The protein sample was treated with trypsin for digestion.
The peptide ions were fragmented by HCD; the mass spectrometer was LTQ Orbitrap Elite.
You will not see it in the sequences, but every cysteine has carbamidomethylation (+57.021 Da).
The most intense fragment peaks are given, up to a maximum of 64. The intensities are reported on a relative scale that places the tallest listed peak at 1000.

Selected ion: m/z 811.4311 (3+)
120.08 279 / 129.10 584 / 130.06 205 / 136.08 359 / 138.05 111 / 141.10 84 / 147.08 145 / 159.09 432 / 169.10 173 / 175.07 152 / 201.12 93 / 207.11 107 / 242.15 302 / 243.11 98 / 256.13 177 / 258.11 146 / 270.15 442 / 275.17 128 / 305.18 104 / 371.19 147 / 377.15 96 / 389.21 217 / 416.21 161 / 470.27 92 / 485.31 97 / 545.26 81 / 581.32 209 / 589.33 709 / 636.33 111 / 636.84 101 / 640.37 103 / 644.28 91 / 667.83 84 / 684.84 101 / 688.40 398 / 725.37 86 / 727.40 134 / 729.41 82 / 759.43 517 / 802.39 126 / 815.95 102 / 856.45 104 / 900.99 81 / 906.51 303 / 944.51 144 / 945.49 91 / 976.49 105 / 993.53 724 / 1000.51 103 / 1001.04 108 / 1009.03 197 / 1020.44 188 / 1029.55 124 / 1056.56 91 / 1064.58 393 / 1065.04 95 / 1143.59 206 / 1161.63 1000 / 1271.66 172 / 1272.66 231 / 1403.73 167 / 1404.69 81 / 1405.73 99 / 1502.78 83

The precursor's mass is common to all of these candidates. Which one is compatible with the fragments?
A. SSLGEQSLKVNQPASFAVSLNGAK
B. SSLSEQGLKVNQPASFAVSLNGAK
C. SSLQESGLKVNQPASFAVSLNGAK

Answer: C

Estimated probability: 99%
Peak annotations: F immonium 120.08 | y1-H2O 129.10 | internal PA-CO 141.10 | a2 147.08 | internal PA 169.10 | b2 175.07 | y2-NH3 201.12 | internal LQ 242.15 | internal NQ 243.11 | internal PAS 256.13 | internal QE 258.11 | b3-H2O 270.15 | y3 275.17 | internal LQE 371.19 | y4 389.21 | b4 416.21 | internal KVNQ 470.27 | b5 545.26 | y12 2+ 581.32 | y6 589.33 | b12 2+ 636.33 | y13-NH3 2+ 636.84 | y7 688.40 | y8 759.43 | b8 802.39 | y16 2+ 815.95 | y18 2+ 900.99 | y9 906.51 | y19 2+ 944.51 | y10-NH3 976.49 | y10 993.53 | y20-NH3 2+ 1000.51 | y20 2+ 1009.03 | b10 1029.55 | y11 1064.58 | b11 1143.59 | y12 1161.63 | b12 1271.66 | y13-NH3 1272.66 | y14 1403.73 | y15 1502.78